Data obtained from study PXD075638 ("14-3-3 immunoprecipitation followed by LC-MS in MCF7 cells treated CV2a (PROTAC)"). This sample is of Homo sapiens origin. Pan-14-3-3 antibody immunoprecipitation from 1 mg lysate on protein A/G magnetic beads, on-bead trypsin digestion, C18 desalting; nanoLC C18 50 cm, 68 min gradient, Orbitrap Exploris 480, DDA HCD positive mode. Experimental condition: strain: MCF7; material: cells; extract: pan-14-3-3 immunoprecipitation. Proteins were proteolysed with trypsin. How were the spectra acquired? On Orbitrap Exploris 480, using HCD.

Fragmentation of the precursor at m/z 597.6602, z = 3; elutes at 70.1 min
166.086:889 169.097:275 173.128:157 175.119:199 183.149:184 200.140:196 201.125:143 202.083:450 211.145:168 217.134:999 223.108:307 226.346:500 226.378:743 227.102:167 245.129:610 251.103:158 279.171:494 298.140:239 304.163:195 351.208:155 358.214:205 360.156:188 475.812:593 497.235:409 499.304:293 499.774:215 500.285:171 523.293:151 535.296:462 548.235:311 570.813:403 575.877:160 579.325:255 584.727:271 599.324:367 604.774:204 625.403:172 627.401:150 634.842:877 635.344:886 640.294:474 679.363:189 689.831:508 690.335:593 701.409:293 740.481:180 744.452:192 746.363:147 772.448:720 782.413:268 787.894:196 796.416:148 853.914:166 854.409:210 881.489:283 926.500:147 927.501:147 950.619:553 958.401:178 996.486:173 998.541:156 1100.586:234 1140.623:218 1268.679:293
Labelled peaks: y1 +F 166.086, y2 +L 279.171, y4 +PF 523.293, b2 +AP 169.097, b8 772.448, b10 +PE 998.541, b10++ 499.774, b11++ +A 535.296, b12 +A 1140.623, b12++ 570.813, b13 +Q 1268.679, b13++ 634.842, y10-H2O 1100.586, a8 744.452, internal-PEA 298.140, internal-PFL 358.214, internal-PEAAQ 497.235, b13++ M+1 635.344
Interpretation: APPRPGPVPEAAQPFLF
Probability correct: 0.99
Other contenders: none in contention
PTMs: none
Calculated monoisotopic mass: 1789.9515 Da
Cleavages seen: 8 of 16
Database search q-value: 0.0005
Protein match: Myosin-14 (MYH14, Q7Z406)
Residues: 13-29
Taxon: Homo sapiens
Termini: one end was not made by the enzyme